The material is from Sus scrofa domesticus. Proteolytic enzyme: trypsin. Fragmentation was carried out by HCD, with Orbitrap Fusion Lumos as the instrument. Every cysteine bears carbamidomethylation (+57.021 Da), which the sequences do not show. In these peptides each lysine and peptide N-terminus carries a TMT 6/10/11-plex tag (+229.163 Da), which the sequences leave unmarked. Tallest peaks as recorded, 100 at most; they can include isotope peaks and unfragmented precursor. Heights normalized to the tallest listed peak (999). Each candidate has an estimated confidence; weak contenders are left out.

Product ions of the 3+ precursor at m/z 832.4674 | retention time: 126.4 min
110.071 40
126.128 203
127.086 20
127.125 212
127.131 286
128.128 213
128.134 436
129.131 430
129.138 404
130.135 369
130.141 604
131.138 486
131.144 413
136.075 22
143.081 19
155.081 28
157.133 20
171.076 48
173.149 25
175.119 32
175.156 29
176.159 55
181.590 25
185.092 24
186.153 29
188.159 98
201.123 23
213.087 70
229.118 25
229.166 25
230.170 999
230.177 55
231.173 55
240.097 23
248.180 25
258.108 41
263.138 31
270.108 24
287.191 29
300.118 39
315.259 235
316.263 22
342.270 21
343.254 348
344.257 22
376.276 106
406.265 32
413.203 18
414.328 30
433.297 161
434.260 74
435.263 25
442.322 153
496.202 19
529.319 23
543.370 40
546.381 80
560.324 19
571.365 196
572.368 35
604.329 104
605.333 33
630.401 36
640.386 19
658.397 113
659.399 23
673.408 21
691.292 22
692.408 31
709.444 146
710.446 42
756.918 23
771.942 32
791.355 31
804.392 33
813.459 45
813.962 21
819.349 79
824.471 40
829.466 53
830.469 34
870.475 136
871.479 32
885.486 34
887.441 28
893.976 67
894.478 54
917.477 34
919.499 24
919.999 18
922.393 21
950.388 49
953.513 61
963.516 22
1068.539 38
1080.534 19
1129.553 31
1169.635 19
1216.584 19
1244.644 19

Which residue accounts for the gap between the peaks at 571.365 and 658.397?
A gap of 87.032 fits serine (S), residue mass 87.032.

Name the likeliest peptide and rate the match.
IVESPDISKDEDYLGK - very high

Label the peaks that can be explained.
- 376.28: y1 +K
- 433.30: y2 +G
- 546.38: y3 +L
- 709.44: y4 +Y
- 824.47: y5 +D
- 953.51: y6 +E
- 1068.54: y7 +D
- 756.92: y9^2 +SK
- 813.46: y10^2 +I
- 919.50: y12^2 +PD
- 343.25: b1 +I
- 442.32: b2 +V
- 571.37: b3 +E
- 658.40: b4 +S
- 870.48: b6 +PD
- 771.94: b10^2
- 893.98: b12^2 +ED
- 640.39: b4-H2O
- 315.26: a1
- 414.33: a2
- 543.37: a3
- 630.40: a4
- 185.09: internal SP
- 201.12: internal IS
- 213.09: internal PD
- 229.12: internal VE
- 300.12: internal SPD
- 413.20: internal VESP
- 560.32: internal SKD
- 673.41: internal DISK
- 885.49: internal PDISKD
- 136.08: imm. Y
- 230.17: cleaved tag
- 126.13: tag reporter
- 127.13: tag reporter
- 127.13: tag reporter
- 128.13: tag reporter
- 128.13: tag reporter
- 129.13: tag reporter
- 129.14: tag reporter
- 130.14: tag reporter
- 130.14: tag reporter
- 131.14: tag reporter
- 131.14: tag reporter
- 231.17: cleaved tag M+1
- 316.26: a1 M+1
- 344.26: b1 M+1
- 572.37: b3 M+1
- 659.40: b4 M+1
- 710.45: y4 M+1
- 813.96: y10^2 M+1
- 871.48: b6 M+1
- 894.48: b12^2 M+1
- 920.00: y12^2 M+1

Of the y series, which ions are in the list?
y1, y2, y3, y4, y5, y6, y7, y9, y10 and y12.

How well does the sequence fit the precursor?
Computed m/z 832.4665, giving +1.1 ppm error.